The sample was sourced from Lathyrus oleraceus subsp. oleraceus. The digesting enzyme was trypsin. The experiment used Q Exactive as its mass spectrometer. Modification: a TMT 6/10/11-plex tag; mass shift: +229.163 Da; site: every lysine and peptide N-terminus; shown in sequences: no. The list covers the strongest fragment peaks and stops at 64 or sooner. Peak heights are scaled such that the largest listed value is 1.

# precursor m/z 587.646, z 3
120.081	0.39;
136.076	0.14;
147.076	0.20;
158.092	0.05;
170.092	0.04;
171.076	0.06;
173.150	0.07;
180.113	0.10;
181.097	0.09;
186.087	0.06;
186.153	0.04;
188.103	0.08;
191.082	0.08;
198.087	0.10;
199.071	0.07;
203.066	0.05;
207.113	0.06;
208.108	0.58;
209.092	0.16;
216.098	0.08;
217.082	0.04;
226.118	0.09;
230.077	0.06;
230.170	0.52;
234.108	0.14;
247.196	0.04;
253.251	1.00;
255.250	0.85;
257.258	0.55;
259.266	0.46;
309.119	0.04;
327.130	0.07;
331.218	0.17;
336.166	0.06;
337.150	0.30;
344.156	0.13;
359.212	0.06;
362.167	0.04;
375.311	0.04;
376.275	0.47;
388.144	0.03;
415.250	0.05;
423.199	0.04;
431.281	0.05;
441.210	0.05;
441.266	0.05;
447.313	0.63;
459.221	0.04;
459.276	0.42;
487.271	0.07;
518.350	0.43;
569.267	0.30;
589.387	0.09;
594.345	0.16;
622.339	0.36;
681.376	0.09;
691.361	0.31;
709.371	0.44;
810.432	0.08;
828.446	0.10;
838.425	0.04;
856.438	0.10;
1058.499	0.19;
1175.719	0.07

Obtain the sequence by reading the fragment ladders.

For the precursor at m/z 587.646 in charge state 3+, the neutral mass is 1759.916 Da.

Reading the y ions from the C-terminus, with water plus a proton (19.018) as the start:
y1 376.275: +357.257 = K(+229.16)
y2 447.313: +71.038 = A
y3 518.350: +71.037 = A
y4 589.387: +71.037 = A
The whole peptide (MH+) lies 1171.54 above the last y ion, matching an unresolved gap

b series | from N-terminus | start H+ (1.007):
b1 331.218: +330.211 = T with the terminal +229.16
b2 459.276: +128.058 = Q
b3 622.339: +163.063 = Y
b4 709.371: +87.032 = S
b5 856.438: +147.067 = F
b7 1058.499: +202.061 = a mass that would fit A + M, or C + V, or D + S

Between the cleavages of b 1058.499 and y 589.387, by the precursor mass: 114.04 = N

Together the steps give TQYSF[gap 202.061]NAAAK, with each open stretch written as its mass.

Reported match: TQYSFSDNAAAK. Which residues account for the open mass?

- SD: calculated 202.059, observed 202.061
Total: 1759.915 Da calculated, 1759.916 Da from the precursor.

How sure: 0.99
Fragment assignments: 376.275 -> y1; 447.313 -> y2; 518.350 -> y3; 589.387 -> y4; 331.218 -> b1; 459.276 -> b2; 622.339 -> b3; 709.371 -> b4; 856.438 -> b5; 1058.499 -> b7; 441.266 -> b2-H2O; 691.361 -> b4-H2O; 838.425 -> b5-H2O; 431.281 -> a2; 594.345 -> a3; 681.376 -> a4; 828.446 -> a5; 388.144 -> internal SDNA; 120.081 -> Imm-F; 136.076 -> Imm-Y; 230.170 -> whole tag